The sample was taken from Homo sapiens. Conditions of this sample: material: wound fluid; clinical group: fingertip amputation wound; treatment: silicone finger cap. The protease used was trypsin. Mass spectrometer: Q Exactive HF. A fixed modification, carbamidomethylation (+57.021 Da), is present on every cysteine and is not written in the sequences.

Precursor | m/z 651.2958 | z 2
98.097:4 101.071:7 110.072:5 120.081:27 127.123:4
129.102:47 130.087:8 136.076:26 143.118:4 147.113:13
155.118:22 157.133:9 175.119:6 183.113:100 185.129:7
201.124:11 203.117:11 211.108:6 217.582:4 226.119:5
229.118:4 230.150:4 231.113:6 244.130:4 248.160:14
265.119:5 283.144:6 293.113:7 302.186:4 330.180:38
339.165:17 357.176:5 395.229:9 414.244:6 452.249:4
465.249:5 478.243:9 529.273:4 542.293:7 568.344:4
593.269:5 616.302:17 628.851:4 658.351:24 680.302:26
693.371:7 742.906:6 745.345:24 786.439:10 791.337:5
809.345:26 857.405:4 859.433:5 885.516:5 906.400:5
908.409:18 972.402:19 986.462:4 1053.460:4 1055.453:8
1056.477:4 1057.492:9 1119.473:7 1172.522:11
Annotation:
  175.12 y1
  478.24 y4
  593.27 y5
  680.30 y6
  809.35 y7
  972.40 y8
  1119.47 y9
  183.11 b2
  330.18 b3
  414.24 y4-CH4SO
  529.27 y5-CH4SO
  616.30 y6-CH4SO
  745.35 y7-CH4SO
  791.34 y7-H2O
  908.41 y8-CH4SO
  98.10 a1
  155.12 a2
  302.19 a3
  265.12 internal YE-CO
  293.11 internal YE
  120.08 immonium F
  136.08 immonium Y
Suggested sequence: (+26.02)-VGFYESDVM(+15.99)GR - probable, 90%
Monoisotopic mass: 1300.5758 Da
Cleavages seen: 7 of 10
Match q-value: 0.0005
Neutral mass: 1300.577 Da